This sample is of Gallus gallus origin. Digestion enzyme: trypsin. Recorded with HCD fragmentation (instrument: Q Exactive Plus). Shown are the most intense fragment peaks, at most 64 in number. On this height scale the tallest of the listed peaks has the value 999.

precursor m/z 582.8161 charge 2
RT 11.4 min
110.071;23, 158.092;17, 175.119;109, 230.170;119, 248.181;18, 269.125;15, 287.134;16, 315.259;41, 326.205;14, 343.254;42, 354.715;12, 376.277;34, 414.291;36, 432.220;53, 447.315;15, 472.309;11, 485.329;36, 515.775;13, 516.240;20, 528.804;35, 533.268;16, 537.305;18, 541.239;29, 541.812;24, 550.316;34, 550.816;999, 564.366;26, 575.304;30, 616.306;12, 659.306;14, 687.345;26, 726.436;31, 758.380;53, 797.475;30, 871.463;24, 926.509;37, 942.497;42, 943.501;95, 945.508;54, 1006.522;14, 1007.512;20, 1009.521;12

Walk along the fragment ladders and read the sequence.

The precursor has m/z 582.8161 and charge 2+, which gives a neutral mass of 1163.618 Da.

y series, C-terminal end first, starting from the mass of water plus a proton (19.018):
y1 175.119: +156.101 = R
y? 432.220: +257.101 = a mass that would fit A + W, or C(+57.02) + P, or E + Q
y? 533.268: +101.048 = T
Spacing between the final y ion and MH+: 631.36 = an unread stretch

We read the b series from the N-terminus, starting from a proton (1.007):
b1 343.254: +342.247 = L/I with the terminal +229.16
b2 414.291: +71.037 = A
b3 485.329: +71.038 = A

The complement of y 533.268 lies 147.04 from b 485.329: M(+15.99)

These steps get as far as (tmt)-LAAM(ox)T[257.101 Da]R, leaving the gaps open. L is written for L/I.

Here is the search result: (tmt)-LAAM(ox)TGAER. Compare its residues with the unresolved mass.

257.101 Da is GAE, whose residues add up to 257.101.
The peptide's calculated mass is 1163.617 Da.

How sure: 0.99
Marked peaks:
175.12	y1 +R
432.22	y4 +GAE
533.27	y5 +T
343.25	b1 +(tmt)-L
414.29	b2 +A
485.33	b3 +A
158.09	y1-NH3
287.13	y2-NH3
516.24	y5-NH3
616.31	y6-CH4SO
687.35	y7-CH4SO
758.38	y8-CH4SO
726.44	b6-CH4SO
797.48	b7-CH4SO
926.51	b8-CH4SO
315.26	a1
550.82	parent-CH4SO 2+
230.17	whole tag